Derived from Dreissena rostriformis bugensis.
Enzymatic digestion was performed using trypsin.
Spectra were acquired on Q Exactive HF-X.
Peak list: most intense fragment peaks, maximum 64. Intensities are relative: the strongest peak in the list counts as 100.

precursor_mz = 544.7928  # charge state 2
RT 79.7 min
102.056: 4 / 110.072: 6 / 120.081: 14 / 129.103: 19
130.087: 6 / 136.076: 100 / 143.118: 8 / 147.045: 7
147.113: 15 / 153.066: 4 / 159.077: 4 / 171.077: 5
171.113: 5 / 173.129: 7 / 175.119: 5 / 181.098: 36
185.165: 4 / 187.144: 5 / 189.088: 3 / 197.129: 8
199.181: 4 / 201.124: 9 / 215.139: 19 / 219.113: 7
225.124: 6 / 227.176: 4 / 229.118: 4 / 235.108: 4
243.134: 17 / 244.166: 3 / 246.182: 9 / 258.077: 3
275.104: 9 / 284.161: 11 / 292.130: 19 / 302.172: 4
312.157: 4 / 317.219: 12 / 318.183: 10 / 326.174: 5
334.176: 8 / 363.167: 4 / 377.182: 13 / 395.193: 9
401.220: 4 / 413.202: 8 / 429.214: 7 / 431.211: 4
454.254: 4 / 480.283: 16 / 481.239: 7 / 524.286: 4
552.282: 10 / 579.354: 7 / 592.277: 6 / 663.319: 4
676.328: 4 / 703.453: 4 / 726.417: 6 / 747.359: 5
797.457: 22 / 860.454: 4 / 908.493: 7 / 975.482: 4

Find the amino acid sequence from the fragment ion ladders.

Taking the precursor at m/z 544.7928 with its charge of 2+, we get a neutral mass of 1087.571 Da.

y ladder, read from the C-terminal end, beginning with water plus a proton (19.018):
y1 147.113: +128.095 = K
y2 246.182: +99.069 = V
y3 317.219: +71.037 = A
y4 480.283: +163.064 = Y
y5 579.354: +99.071 = V
y6 726.417: +147.063 = F
y7 797.457: +71.040 = A
Step from the final y ion to the whole peptide (MH+): 291.12 = maybe Q + Y; order not shown

Stepping through the b ions from the N-terminus, beginning from a proton (1.007):
b2 292.130: +291.123 = maybe Q + Y; order not shown
b3 363.167: +71.037 = A

The steps fix {291.123}AFVYAVK, where a mass stands for residues that they leave open.

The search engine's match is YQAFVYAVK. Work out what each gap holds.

The gap of 291.123 is YQ, calculated 291.122.
Peptide mass: 1087.570 Da (calculated).

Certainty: high, 99%
Annotation:
ion	m/z
y(1)+	147.113
y(2)+	246.182
y(3)+	317.219
y(4)+	480.283
y(5)+	579.354
y(6)+	726.417
y(7)+	797.457
b(2)+	292.130
b(3)+	363.167
y(1)-H2O+	129.103
y(1)-NH3+	130.087
y(8)-NH3+	908.493
b(2)-NH3+	275.104
b(5)-NH3+	592.277
internal AV-CO	143.118
internal AV	171.113
internal AF	219.113
internal YA	235.108
internal AFV	318.183
internal VYA	334.176
imm F	120.081
imm Y	136.076